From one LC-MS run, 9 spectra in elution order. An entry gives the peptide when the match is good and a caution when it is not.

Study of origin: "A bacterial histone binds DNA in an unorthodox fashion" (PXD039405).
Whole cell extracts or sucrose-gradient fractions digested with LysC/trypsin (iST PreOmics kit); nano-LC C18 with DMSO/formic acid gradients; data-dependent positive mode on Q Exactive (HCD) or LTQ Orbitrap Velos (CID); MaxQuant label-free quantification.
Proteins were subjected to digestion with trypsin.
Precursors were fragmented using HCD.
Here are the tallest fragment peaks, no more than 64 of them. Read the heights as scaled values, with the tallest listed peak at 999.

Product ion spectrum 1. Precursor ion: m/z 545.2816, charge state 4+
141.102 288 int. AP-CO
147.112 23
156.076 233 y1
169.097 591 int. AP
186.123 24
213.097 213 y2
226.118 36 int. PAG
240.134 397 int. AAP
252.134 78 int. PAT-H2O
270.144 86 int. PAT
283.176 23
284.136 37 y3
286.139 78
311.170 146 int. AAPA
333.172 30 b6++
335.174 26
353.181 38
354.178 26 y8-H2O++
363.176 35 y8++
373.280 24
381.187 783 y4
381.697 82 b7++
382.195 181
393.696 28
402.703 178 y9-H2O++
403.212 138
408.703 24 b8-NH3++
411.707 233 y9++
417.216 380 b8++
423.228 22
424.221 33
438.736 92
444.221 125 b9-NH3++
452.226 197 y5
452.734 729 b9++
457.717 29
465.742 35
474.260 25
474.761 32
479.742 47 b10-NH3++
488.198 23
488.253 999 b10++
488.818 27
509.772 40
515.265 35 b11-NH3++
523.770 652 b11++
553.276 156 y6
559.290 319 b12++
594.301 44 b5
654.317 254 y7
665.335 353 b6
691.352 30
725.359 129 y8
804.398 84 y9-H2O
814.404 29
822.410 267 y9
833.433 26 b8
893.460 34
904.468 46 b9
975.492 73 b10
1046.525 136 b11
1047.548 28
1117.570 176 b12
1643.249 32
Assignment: HAK(+57.02)EAAPAAAAAPAAPATTAPAGH - uncertain, 60%; alternatively H(+57.02)AKEAAPAAAAAPAAPATTAPAGH - outside chance, 10%; alternatively something else - outside chance, 30%
Localization is not certain.

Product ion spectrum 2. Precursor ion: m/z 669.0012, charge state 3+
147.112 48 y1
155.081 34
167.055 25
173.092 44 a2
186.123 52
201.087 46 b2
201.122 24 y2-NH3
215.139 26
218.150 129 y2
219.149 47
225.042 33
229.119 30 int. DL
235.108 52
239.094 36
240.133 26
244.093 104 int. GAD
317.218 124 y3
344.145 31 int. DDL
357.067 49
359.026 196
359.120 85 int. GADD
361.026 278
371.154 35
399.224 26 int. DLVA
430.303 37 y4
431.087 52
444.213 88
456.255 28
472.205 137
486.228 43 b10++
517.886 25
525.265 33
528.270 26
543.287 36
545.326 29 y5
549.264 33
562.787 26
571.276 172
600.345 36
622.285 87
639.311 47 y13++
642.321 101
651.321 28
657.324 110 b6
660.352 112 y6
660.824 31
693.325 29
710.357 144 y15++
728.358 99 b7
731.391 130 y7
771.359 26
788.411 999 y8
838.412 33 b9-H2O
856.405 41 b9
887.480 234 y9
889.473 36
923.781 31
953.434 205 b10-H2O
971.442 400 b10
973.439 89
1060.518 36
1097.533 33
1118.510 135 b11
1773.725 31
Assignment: EAEAK(+57.02)AAGADFVGADDLVAK - favoured, 65%; alternatively something else - outside chance, 35%

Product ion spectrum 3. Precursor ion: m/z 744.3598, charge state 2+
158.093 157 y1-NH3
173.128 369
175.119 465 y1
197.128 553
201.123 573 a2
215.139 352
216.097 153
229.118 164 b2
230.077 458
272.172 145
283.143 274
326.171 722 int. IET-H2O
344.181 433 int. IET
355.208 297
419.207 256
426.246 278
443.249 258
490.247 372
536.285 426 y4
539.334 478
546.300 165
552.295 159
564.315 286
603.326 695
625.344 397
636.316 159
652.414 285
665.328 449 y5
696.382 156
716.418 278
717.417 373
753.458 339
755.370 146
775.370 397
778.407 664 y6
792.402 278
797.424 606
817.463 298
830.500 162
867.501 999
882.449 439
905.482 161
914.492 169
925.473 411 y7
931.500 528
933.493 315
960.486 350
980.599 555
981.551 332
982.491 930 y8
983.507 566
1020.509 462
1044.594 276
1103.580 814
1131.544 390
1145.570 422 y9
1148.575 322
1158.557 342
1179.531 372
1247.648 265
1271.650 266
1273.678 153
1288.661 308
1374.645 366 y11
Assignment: IN(+0.98)NYGFIETPYR - secure, 98%
Modified residues: deamidation on N2 | Precursor mass error: -2.8 ppm | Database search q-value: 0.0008 | From protein: DNA-directed RNA polymerase subunit beta (rpoB, Q6MJ09) | Stretches of unproven order: T9-Y11

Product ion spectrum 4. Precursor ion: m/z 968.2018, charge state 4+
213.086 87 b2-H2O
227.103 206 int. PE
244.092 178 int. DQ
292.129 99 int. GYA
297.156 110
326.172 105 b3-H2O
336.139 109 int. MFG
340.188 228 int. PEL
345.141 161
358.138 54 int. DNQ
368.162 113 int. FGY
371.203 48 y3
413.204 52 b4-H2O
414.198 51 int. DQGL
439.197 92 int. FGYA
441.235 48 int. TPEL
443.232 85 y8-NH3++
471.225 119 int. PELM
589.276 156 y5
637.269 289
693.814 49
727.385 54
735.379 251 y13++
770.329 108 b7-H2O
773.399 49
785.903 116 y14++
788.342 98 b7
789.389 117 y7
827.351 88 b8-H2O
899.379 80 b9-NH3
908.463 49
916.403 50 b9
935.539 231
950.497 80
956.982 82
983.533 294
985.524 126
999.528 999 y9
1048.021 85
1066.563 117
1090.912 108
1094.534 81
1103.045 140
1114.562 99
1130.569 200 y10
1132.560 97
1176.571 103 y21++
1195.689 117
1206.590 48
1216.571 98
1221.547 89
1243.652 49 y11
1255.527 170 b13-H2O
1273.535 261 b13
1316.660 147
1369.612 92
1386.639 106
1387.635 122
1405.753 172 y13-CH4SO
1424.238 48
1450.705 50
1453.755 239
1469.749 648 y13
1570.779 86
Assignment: ETLSDNQGAGDQGLMFGYAVN(+0.98)ETPELMPLSIAM(+15.99)SHK selected as M+1 - uncertain, 50%; alternatively ETLSDNQGAGDQGLMFGYAVNETPELMPLSIAM(+15.99)SHK selected as M+2 - outside chance, 35%
Deamidation and a 13C precursor both add about 1 Da.
From protein: S-adenosylmethionine synthase (metK, Q6MPK2)

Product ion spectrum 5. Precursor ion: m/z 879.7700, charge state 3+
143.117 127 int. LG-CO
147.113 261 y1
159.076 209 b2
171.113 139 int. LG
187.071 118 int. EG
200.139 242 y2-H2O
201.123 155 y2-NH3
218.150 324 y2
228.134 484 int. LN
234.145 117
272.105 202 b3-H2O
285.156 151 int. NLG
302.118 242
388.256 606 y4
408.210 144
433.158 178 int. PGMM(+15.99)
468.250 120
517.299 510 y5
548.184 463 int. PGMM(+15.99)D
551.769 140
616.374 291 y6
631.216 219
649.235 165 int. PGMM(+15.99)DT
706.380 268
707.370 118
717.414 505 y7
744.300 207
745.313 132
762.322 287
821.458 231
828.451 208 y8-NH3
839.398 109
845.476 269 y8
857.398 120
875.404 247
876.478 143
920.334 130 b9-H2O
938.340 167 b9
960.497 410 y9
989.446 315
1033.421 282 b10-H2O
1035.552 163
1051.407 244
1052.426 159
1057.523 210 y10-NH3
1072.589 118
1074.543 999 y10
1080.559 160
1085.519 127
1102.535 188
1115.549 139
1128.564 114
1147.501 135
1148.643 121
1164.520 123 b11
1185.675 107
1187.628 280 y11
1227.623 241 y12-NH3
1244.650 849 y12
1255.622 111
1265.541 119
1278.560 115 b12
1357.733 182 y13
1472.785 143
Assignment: ASMPGMM(+15.99)DTILNLGLNDQTVEGLAK selected as M+2 - uncertain, 50%; alternatively ASMPGM(+15.99)MDTILNLGLNDQTVEGLAK selected as M+2 - uncertain, 45%
Localization is not certain.

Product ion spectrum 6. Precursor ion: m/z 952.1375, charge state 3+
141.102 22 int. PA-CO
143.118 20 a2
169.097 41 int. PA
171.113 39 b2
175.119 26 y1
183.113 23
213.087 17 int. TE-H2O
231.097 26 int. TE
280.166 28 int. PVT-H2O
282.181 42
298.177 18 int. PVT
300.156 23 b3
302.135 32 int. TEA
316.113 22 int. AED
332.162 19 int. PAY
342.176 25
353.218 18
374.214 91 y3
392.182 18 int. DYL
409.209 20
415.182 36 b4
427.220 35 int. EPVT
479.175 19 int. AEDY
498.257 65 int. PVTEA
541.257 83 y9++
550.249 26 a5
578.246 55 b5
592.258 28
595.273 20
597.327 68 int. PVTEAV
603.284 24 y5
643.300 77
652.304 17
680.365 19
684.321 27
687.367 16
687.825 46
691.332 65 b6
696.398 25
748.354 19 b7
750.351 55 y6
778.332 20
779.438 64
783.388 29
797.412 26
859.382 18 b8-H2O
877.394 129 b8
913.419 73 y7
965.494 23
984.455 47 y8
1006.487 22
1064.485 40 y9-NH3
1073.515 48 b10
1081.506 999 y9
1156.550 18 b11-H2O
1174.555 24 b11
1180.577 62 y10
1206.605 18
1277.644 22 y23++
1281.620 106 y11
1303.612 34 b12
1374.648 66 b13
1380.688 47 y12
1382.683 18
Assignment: VAEDYLGEPVTEAVVTVPAYFNDAQR selected as M+1 - secure, 99%
Modified residues: none | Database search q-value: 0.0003 | From protein: Chaperone protein DnaK (dnaK, Q6MNF8) | Stretches of unproven order: V1-A2, P9-V10, N22-D23, A24-Q25

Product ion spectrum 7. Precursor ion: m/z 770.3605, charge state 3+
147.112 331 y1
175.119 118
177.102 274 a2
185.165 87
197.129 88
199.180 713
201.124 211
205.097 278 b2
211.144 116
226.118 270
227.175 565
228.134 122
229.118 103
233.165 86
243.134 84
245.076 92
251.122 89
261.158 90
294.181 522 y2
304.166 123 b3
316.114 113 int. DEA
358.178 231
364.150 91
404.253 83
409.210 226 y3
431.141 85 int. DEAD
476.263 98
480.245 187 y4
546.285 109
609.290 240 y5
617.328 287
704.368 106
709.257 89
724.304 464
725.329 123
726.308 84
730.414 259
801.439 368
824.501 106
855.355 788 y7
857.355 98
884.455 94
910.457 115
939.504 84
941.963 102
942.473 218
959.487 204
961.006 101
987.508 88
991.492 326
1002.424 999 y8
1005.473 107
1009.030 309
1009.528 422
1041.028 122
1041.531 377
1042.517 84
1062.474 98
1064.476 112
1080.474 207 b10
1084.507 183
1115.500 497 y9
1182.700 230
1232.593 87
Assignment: GFVQGNFDQSLLFMDEADFK selected as M+1 - secure, 98%
Modified residues: none | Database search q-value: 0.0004 | From protein: uroporphyrinogen decarboxylase (hemE, Q6MHT6) | Stretches of unproven order: G1-F2, Q4-S10, M14-D15

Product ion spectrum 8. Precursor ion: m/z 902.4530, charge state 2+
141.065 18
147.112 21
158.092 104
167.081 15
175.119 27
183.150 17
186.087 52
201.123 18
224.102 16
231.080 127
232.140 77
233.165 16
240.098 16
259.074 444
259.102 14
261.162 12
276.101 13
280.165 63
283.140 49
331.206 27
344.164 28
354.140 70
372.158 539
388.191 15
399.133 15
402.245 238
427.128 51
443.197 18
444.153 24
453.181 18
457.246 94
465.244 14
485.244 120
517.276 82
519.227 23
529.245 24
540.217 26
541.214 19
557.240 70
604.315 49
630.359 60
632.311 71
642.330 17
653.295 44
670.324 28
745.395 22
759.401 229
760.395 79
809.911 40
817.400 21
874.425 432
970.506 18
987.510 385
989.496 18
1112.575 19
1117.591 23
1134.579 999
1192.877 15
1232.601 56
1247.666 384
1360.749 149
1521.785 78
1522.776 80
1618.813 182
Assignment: none found

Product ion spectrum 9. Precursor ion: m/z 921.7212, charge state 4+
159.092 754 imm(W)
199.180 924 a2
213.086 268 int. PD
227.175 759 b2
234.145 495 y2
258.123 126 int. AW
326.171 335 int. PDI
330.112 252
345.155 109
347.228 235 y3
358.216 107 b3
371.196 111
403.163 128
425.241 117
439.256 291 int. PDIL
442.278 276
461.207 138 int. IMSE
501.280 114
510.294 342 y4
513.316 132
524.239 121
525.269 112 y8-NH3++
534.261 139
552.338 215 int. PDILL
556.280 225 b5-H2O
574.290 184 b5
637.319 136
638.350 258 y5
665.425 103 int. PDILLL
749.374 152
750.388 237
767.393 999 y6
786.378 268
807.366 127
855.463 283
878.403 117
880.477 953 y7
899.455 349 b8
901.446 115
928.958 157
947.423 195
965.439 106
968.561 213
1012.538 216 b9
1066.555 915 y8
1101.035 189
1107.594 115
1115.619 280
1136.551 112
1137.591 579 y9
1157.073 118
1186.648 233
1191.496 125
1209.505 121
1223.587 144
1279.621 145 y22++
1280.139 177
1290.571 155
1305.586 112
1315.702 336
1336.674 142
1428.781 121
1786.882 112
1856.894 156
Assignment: LIMSEPDILLLDEPTNHLDAESVAWLEQYLSK selected as M+1 - secure, 99%
Modified residues: none | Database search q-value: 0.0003 | From protein: Energy-dependent translational throttle protein EttA (ettA, A0A1Z3NA05) | Stretches of unproven order: S4-E5, P6-I8, L11-V23, S31-K32